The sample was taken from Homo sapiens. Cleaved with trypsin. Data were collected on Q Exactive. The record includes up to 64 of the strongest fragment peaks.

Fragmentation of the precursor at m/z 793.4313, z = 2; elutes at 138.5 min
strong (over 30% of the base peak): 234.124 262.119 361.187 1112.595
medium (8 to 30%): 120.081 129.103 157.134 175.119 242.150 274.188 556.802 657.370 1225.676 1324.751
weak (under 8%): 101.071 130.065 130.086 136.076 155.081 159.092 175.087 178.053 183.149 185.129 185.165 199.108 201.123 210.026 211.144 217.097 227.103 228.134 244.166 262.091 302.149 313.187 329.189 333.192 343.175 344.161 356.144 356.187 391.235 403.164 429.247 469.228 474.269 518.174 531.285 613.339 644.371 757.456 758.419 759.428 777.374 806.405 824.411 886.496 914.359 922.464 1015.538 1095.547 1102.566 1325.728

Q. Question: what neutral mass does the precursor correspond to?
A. (m/z − 1.00728) × 2 = 1584.848 Da.

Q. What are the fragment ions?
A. {"1112.60": "y9", "361.19": "b3", "262.12": "b2", "234.12": "a2", "1225.68": "y10", "120.08": "imm. F", "242.15": "internal IQ", "556.80": "y9^2", "175.12": "y1", "1324.75": "y11", "274.19": "y2", "183.15": "internal LP-CO", "1015.54": "y8", "757.46": "y6", "886.50": "y7", "333.19": "a3", "344.16": "b3-NH3", "343.18": "b3-H2O", "356.14": "internal PEE", "644.37": "y5", "101.07": "imm. Q", "469.23": "internal LPEE", "227.10": "internal PE", "613.34": "y10^2", "211.14": "internal LP", "474.27": "b4", "199.11": "internal PE-CO", "531.29": "y4"}

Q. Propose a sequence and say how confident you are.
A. NFVLPEEIIQEVR
Match confidence: secure, 99%
Other candidates: none close

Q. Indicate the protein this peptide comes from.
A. MRG/MORF4L-binding protein (MRGBP, Q9NV56), residues 104 to 116.